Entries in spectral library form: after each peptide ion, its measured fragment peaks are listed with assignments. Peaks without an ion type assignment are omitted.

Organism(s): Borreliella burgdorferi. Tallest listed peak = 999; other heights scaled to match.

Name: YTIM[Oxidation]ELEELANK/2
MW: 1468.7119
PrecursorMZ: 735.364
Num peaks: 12
129.102 913 y(1)-H2O+
136.076 999 imm. Y
147.113 542 y(1)+
237.124 898 a(2)+
247.108 707 b(2)-H2O+
265.119 599 b(2)+
332.194 530 y(3)+
703.364 673 y(6)+
816.448 711 y(7)+
945.491 970 y(8)+
1028.528 787 y(9)-CH4SO+
1092.523 642 y(9)+
Certainty: very strong